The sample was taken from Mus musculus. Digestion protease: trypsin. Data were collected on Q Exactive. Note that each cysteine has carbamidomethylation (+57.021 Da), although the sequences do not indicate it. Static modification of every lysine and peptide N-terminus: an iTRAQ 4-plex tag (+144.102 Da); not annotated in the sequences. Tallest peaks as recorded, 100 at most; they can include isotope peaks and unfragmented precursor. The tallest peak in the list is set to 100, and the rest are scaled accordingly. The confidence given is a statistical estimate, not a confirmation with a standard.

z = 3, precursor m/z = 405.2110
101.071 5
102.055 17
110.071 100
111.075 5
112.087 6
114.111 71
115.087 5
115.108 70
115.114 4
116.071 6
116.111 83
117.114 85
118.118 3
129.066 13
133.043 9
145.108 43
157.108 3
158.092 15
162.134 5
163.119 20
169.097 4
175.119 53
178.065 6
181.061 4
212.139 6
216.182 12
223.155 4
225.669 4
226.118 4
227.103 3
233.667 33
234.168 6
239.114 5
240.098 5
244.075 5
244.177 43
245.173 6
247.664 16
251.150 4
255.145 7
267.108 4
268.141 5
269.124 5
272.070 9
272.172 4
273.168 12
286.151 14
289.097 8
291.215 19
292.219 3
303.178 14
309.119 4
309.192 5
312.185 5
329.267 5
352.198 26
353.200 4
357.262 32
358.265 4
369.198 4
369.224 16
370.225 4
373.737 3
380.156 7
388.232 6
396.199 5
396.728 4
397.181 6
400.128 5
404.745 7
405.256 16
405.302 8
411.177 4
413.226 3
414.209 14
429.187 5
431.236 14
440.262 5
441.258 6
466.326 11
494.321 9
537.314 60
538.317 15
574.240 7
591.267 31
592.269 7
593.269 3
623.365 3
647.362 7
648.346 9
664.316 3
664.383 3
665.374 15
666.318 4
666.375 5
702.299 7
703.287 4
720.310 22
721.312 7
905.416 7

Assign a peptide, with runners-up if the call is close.
1. VIHECQQR 99%

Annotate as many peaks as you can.
101.071 Imm-Q
102.055 Imm-E
110.071 Imm-H
111.075 Imm-H isotope
112.087 Imm-R-NH3
114.111 reporter
115.108 reporter
115.114 reporter
116.111 reporter
117.114 reporter
118.118 reporter isotope
133.043 Imm-C(cam)
145.108 cleaved tag
157.108 y1-H2O+
158.092 y1-NH3+
175.119 y1+
216.182 a1+
223.155 int. IH-CO
239.114 int. HE-CO
244.177 b1+
247.664 b3++
251.150 int. IH
267.108 int. HE
286.151 y2-NH3+
289.097 int. CQ
303.178 y2+
312.185 b4++
329.267 a2+
357.262 b2+
358.265 b2+ isotope
413.226 y3-H2O+
414.209 y3-NH3+
429.187 y6++
431.236 y3+
466.326 a3+
494.321 b3+
574.240 y4-NH3+
591.267 y4+
592.269 y4+ isotope
593.269 y4+ 2nd isotope
623.365 b4+
702.299 y5-H2O+
703.287 y5-NH3+
720.310 y5+
721.312 y5+ isotope

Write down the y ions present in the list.
y1, y2, y3, y4, y5 and y6.

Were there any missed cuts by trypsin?
No site was missed.

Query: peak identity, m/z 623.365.
You are looking at b4+ at m/z 623.365, which corresponds to the first 4 residues (VIHE), charge 1+.